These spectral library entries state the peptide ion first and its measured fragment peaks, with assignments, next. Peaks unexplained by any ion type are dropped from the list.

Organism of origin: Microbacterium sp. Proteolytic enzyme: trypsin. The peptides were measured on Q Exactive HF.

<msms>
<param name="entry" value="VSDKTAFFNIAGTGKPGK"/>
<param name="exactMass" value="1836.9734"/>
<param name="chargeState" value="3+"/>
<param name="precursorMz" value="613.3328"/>
<m_z>129.102 130.087 147.113 159.113 186.124 187.107 200.140 204.134 228.134 262.118 283.178 287.137 287.172 301.187 344.191 486.303 626.363 644.372 697.397 715.409 749.378 896.445 993.475 1010.494</m_z>
<intensity>1000 59 60 152 612 76 178 51 48 65 60 51 88 770 56 81 54 875 62 775 302 201 86 476</intensity>
<ion>"y1-18" "y1-17" "y1" "a2" "y2-18" "b2" "int(NI-28)" "y2" "int(NI)" "int(FN)" "y3-18" "int(AGTG)" "int(TGK)" "y3" "int(GTGK)" "y5" "y7-18" "y7" "y8-18" "y8" "b7" "b8" "b9-17" "b9"</ion>
</msms>
Reliability: near certain, 99%

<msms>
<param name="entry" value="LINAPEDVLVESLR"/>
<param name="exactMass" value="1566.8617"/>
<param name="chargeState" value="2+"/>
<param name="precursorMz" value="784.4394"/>
<m_z>158.093 173.128 175.119 186.087 199.107 199.181 201.123 227.104 227.175 228.134 271.175 299.171 341.218 342.130 375.235 384.261 412.255 441.198 504.280 554.282 578.815 603.345 653.349 716.432 815.499 930.526 1059.570 1138.616 1156.622 1227.659 1324.671 1341.703</m_z>
<intensity>131 20 64 95 26 478 19 45 269 68 14 82 360 69 74 41 77 38 73 28 25 80 14 136 123 116 77 18 1000 144 32 261</intensity>
<ion>"y1-17" "int(SL-28)" "y1" "int(NA)" "int(PE-28)" "a2" "int(SL)" "int(PE)" "b2" "int(IN)" "y2-17" "int(INA)" "b3" "int(PED)" "y3" "a4" "b4" "int(PEDV)" "y4" "int(PEDVL)" "y10(2+)" "y5" "int(PEDVLV)" "y6" "y7" "y8" "y9" "y10-18" "y10" "y11" "y12-17" "y12"</ion>
</msms>
Reliability: near certain, 99%

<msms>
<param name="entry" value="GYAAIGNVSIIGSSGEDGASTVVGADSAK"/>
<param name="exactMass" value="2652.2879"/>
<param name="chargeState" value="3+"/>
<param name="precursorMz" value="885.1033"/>
<m_z>187.072 193.097 199.181 201.124 218.150 221.092 227.176 228.135 271.140 292.129 302.098 305.183 313.187 335.173 363.167 420.209 448.257 476.247 491.245 548.267 630.298 647.337 729.360 746.400 815.398 847.455 928.487 934.484 1005.528 1042.559 1059.592 1062.536 1177.574 1363.616 1594.723</m_z>
<intensity>129 302 178 129 117 413 113 47 47 747 52 276 872 126 545 201 142 200 161 952 116 1000 151 461 48 388 135 809 116 55 54 311 246 59 109</intensity>
<ion>"int(GE)" "a2" "int(II-28)" "y2-17" "y2" "b2" "int(II)" "int(VGA)" "int(GNV)" "b3" "int(GED)" "y3" "int(AAIG)" "a4" "b4" "y4" "a5" "b5" "y5" "y6" "b7-17" "y7" "b8-17" "y8" "b9-18" "y9" "b10-18" "y10" "y11" "b11-17" "b11" "y12" "y13" "y15" "y18"</ion>
</msms>
Reliability: near certain, 99%

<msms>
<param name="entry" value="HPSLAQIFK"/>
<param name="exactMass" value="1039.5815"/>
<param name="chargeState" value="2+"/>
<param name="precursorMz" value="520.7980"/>
<m_z>84.045 84.081 86.097 101.071 101.108 110.072 120.081 129.102 130.087 147.113 157.097 167.081 173.129 185.092 200.103 201.123 235.119 276.170 280.165 294.181 298.176 313.188 369.213 400.217 407.267 497.271 511.797 606.359 610.356 616.325 634.328 719.437 729.405 747.414 788.457 806.480 876.464 903.530</m_z>
<intensity>72 169 372 48 10 1000 275 231 112 211 33 12 10 49 16 35 416 25 11 153 13 32 14 16 31 52 15 30 41 77 84 56 66 42 14 92 11 147</intensity>
<ion>"immonium Q-17" "immonium K-17" "immonium L/I" "immonium Q" "immonium K" "immonium H" "immonium F" "y1-18" "y1-17" "y1" "int(PS-28)" "int(PS-18)" "int(SL-28)" "int(PS)" "int(AQ)" "int(SL)" "b2" "y2-18" "int(PSL-18)" "y2" "int(PSL)" "int(LAQ)" "int(PSLA)" "int(SLAQ)" "y3" "int(PSLAQ)" "parent-18(2+)" "y5" "int(PSLAQI)" "b6-18" "b6" "y6" "b7-18" "b7" "y7-18" "y7" "b8-18" "y8"</ion>
</msms>
Reliability: near certain, 99%